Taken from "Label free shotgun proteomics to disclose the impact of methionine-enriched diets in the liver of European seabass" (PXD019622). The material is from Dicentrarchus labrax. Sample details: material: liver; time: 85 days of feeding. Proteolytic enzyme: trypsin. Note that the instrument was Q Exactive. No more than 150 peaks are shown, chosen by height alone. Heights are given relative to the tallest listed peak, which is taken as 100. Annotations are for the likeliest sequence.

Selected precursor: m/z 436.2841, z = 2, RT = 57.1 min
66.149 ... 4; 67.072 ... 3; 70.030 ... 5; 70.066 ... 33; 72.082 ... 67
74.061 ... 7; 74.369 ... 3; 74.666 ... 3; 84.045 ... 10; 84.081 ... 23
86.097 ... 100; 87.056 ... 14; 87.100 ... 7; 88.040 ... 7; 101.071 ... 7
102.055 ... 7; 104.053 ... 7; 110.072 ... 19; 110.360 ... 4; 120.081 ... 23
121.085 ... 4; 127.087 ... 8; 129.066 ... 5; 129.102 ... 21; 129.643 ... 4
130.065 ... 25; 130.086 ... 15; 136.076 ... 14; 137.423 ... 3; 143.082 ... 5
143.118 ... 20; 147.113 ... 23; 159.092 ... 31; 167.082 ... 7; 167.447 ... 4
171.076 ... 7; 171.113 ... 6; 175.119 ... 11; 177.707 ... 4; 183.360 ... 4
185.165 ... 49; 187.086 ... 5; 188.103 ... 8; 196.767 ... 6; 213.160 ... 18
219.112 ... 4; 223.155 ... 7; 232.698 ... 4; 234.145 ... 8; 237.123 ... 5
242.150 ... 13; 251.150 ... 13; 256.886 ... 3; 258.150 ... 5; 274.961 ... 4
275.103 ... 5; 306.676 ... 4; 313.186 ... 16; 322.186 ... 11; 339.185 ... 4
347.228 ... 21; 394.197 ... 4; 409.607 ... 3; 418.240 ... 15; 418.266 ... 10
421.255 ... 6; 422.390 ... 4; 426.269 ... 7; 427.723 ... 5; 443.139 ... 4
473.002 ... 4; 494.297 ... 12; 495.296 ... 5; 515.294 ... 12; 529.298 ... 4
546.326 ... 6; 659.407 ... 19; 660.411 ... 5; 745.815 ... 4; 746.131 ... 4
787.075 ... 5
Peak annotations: 147.11 [y1+ +K], 234.15 [y2+ +S], 347.23 [y3+ +L], 418.27 [y4+ +A], 546.33 [y5+ +Q], 659.41 [y6+ +L], 213.16 [b2+ +VL], 129.10 [y1-H2O+], 130.09 [y1-NH3+], 529.30 [y5-NH3+], 185.17 [a2+], 313.19 [int LQA], 426.27 [int LLQA], 72.08 [imm V], 84.05 [imm Q-NH3], 84.08 [imm K-NH3], 86.10 [imm L/I], 101.07 [imm Q], 87.10 [imm L/I 13C], 660.41 [y6+ 13C]
Top hit: VLLQALSK
Posterior probability: 99%
Not ruled out: nothing close
PTMs: none; Error: -0.2 ppm; Cleavages seen: 6 of 7; Source protein: Protein farnesyltransferase/geranylgeranyltransferase type-1 subunit alpha (fnta, A0A8C4GJV0); Species: Dicentrarchus labrax; Observed mass: 870.554 Da